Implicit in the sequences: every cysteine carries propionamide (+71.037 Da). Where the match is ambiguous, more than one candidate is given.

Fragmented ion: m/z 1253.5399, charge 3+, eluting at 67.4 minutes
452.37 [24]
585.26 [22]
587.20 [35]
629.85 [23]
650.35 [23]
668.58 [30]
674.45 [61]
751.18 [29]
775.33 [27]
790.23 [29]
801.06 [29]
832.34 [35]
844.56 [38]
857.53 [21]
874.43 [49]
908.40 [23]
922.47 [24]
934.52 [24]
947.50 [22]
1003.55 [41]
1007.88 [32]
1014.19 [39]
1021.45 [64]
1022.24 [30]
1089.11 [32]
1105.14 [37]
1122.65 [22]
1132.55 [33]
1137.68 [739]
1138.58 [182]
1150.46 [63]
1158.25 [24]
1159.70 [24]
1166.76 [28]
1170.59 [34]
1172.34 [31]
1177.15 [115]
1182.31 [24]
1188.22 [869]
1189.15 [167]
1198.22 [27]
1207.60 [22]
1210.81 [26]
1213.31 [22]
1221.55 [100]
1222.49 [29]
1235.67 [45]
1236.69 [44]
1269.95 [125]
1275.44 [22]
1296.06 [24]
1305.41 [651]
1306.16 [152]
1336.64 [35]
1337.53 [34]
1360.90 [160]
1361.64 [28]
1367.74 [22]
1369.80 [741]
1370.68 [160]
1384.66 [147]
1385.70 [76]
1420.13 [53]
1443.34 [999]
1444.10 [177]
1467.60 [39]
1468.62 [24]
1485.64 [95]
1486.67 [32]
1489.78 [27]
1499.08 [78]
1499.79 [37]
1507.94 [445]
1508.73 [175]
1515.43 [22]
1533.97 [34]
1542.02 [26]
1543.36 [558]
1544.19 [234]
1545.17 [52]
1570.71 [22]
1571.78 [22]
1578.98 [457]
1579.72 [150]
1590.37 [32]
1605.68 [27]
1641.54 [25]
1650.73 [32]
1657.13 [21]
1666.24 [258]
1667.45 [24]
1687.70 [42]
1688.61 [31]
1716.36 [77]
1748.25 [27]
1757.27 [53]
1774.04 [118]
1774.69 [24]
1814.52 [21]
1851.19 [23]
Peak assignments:
mz,ion
832.34,y7
947.50,y8
1207.60,y10
1336.64,y11
1687.70,y14
1089.11,y17 2+
1137.68,y18 2+
1188.22,y19 2+
1269.95,y20 2+
1305.41,y21 2+
1369.80,y22 2+
1443.34,y23 2+
1507.94,y24 2+
1543.36,y25 2+
1578.98,y26 2+
1716.36,y28 2+
1774.04,y29 2+
674.45,b6
874.43,b8
1021.45,b9
1150.46,b10
1221.55,b11
1384.66,b12
1485.64,b13
585.26,b5-H2O
1003.55,b9-H2O
1132.55,b10-H2O
1467.60,b13-H2O
1177.15,y29-H2O 3+ or y29-NH3 3+
1360.90,y22-H2O 2+ or y22-NH3 2+
1222.49,b11 isotope
1337.53,y11 isotope
1385.70,b12 isotope
1468.62,b13-H2O isotope
1486.67,b13 isotope
1688.61,y14 isotope
Sequence: LVDTCAAEFEAYTPYYYSTYEMEDESRPDTK (almost certain, 99%)
Error: +0.4 ppm | Matched intensity: 69% | Backbone bonds with an ion: 17 of 30 | Neutral mass: 3757.598 Da

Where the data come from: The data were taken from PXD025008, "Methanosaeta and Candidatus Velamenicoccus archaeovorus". Sample conditions: run type: fraction series; organism: Methanosaeta and Candidatus Velamenicoccus archaeovorus (enrichment culture); material: cells; medium: methanogenic medium with limonene as carbon source; extract: 10 000 S pellet (10kS cells); fraction: gel slice 02. Digestion was done with trypsin. The peptide ions were fragmented by CID; the mass spectrometer was LTQ Orbitrap Velos. Fragment tolerance: 0.5 m/z.